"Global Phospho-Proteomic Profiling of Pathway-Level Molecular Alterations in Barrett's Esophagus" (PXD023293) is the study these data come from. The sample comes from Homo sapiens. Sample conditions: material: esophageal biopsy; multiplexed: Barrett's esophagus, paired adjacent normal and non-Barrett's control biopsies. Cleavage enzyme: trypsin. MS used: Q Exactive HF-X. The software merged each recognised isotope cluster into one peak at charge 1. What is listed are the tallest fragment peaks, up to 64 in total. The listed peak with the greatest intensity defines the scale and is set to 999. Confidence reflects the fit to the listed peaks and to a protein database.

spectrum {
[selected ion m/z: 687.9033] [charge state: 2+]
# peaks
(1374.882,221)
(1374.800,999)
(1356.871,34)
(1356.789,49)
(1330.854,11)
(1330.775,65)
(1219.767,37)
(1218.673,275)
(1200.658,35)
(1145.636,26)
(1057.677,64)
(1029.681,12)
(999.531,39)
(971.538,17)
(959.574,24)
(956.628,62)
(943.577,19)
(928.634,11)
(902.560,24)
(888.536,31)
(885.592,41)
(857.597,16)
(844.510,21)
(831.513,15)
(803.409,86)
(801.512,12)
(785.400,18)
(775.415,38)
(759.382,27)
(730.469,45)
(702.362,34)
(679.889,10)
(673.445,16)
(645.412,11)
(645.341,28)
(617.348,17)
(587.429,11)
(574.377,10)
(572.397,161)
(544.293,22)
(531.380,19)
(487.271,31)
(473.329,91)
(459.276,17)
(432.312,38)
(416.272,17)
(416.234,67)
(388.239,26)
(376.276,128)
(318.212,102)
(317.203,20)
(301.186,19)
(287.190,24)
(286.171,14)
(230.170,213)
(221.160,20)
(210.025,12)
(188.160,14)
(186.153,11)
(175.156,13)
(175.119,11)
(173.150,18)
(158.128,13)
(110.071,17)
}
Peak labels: 1374.800 [precursor]; 230.170 [intact tag]; 572.397 [y3]; 376.276 [y1]; 803.409 [b7]; 416.234 [b2]; 730.469 [y5]; 999.531 [b9]; 775.415 [a7]; 702.362 [b6]; 487.271 [b3]; 888.536 [y7]; 645.341 [b5]; 388.239 [a2]; 287.190 [b1]; 959.574 [y8]; 544.293 [b4]; 785.400 [b7-H2O]; 459.276 [a3]; 617.348 [a5]; 971.538 [a9]; 673.445 [y4]; 831.513 [y6]
Candidate: (tmt)-GEAGTGTPVK(tmt)
Conf.: confident, 99%
Formula: C54[13C]8H105N13[15N]2O19
Bonds covered: 8 of 9
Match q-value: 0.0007
Stretches of unproven order: P8-V9